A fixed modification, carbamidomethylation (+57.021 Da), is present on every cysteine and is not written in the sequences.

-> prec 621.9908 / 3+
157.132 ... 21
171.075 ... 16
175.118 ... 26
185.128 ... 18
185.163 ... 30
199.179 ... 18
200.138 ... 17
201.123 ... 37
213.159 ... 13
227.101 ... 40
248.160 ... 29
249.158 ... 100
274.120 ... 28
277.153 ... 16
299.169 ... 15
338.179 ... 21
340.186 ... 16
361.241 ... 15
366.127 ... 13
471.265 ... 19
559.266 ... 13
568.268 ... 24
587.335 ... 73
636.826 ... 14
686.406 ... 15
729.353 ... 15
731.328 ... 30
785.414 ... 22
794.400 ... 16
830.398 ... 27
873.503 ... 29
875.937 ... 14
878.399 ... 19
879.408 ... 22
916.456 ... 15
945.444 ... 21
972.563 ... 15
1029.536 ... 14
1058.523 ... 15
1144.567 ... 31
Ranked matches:
  IYSDIKDIDDVPEITK (very strong, 99%)
Calculated monoisotopic mass: 1862.9513 Da
Mass error: -0.4 ppm
Share of listed intensity explained: 40%
Order not shown by the fragments: S3-I5, P12-E13, T15-K16
Ions assigned: {"249.16": "a2", "587.34": "y5", "1144.57": "y10", "248.16": "y2", "794.40": "y14²⁺", "277.15": "b2", "340.19": "PEI internal", "916.46": "y8", "686.41": "y6", "361.24": "y3", "636.83": "y11²⁺", "875.94": "y15²⁺", "1029.54": "y9", "366.13": "YSD internal"}

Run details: The peptides result from digestion with trypsin. These spectra were measured on Q Exactive.